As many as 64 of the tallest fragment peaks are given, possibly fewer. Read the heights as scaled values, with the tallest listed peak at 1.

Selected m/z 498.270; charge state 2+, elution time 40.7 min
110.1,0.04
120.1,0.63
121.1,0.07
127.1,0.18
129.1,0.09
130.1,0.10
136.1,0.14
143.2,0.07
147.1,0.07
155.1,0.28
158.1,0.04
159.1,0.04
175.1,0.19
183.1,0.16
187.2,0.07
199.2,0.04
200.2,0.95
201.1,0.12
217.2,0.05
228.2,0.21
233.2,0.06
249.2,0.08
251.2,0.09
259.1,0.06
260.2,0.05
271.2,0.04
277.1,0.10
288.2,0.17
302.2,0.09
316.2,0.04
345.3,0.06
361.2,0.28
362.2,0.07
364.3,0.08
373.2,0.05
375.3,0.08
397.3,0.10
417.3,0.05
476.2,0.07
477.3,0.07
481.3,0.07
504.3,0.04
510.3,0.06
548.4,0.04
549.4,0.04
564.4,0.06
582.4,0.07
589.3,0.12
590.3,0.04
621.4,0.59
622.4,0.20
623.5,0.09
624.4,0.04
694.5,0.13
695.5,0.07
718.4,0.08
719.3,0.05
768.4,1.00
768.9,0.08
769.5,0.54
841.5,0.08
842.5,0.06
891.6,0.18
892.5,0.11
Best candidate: NLFGFEIR
Probability correct: 0.99
Mods: none; Chemical formula: C47H70N12O12; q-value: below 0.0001; Protein match: Glyoxalase/bleomycin resistance protein/dioxygenase (Nmar_0389, A9A586); Taxon: Nitrosopumilus maritimus; Precursor neutral mass: 994.525 Da; Residues whose order the peaks leave open: N1-L2
Peaks accounted for: 175.1 = y1, 288.2 = y2, 417.3 = y3, 564.4 = y4, 621.4 = y5, 768.4 = y6, 228.2 = b2, 375.3 = b3, 158.1 = y1-NH3, 271.2 = y2-NH3, 302.2 = y5-H2O(2+), 200.2 = a2, 120.1 = imm F, 622.4 = y5+i

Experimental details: Sampled organism(s): Nitrosopumilus maritimus SCM1. Sample details: strain: SCM1; material: whole cells; medium: trace metal clean medium with 1 mM ammonia. The proteins underwent trypsin digestion. Note that the instrument was Orbitrap Fusion. MS2 resolution: low (0.5 m/z tolerance).